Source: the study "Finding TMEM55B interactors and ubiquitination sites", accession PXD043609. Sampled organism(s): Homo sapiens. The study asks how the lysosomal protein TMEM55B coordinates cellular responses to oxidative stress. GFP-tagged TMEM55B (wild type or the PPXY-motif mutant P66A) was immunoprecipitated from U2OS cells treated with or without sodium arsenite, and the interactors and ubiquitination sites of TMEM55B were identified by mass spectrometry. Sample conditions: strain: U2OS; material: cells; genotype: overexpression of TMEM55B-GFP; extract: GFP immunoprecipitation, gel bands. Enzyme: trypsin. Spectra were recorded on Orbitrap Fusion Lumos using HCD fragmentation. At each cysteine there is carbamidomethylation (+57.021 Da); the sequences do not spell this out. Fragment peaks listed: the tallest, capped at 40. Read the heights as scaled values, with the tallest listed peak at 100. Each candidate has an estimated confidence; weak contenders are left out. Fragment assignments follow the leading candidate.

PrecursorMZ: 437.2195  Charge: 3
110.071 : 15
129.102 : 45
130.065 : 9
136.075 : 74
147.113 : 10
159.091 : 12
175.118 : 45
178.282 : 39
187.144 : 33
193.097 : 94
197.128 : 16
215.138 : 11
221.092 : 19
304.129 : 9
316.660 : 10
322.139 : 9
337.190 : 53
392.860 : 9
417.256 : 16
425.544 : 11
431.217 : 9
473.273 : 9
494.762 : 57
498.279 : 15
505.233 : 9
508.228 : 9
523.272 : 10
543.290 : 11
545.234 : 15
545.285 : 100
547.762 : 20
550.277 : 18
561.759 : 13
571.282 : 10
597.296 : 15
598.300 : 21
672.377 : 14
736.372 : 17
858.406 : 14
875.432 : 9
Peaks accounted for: 175.118 is y(1) +R, 337.190 is y(6)²⁺, 875.432 is y(8) +SD, 494.762 is y(9)²⁺ +I, 545.285 is y(10)²⁺ +T, 221.092 is b(2) +GY, 322.139 is b(3) +T, 498.279 is y(4)-NH3, 858.406 is y(8)-NH3, 304.129 is b(3)-H2O, 193.097 is a(2), 431.217 is precursor-H2O³⁺, 187.144 is int. TI-CO, 197.128 is int. TI-H2O, 215.138 is int. TI, 136.075 is Y immonium
Rank 1: GYTISDSAPSRR
Match confidence: good
Competing matches: none
Molecular formula: C54H88N18O20 | Precursor mass error: -4.2 ppm | Intensity explained: 61% | Backbone bonds with an ion: 5 of 11 | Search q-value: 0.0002 | Protein: Tuberin (TSC2, P49815) | Location: 1460-1471 | Species: Homo sapiens | Precursor neutral mass: 1308.637 Da | Order not shown by the fragments: G1-Y2, S5-D6, S7-R11